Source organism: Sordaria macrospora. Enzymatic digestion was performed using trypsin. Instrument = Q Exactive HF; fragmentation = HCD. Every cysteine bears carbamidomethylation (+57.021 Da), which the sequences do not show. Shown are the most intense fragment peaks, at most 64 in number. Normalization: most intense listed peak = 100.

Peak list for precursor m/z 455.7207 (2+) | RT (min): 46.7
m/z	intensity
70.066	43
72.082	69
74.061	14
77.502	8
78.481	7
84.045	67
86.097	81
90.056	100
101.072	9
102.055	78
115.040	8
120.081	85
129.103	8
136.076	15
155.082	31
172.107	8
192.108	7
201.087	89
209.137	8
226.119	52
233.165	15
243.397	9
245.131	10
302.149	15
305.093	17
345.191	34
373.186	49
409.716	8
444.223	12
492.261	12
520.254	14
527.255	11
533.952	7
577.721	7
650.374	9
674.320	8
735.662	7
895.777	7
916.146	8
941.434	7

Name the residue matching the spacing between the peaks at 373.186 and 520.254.
A gap of 147.068 fits phenylalanine (F), residue mass 147.068.

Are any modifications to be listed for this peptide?
No modifications to list.

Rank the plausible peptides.
FPGAFATEA
Match probability: 0.99

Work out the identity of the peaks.
90.06: y1; 245.13: b2; 302.15: b3; 373.19: b4; 520.25: b5; 201.09: y2-H2O; 345.19: a4; 492.26: a5; 226.12: int PGA; 444.22: int PGAFA; 70.07: immonium P; 74.06: immonium T; 84.05: immonium E-H2O; 102.06: immonium E; 120.08: immonium F

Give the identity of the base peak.
The ion y1 gives the peak at m/z 90.056; it corresponds to the last residue (A), charge 1+.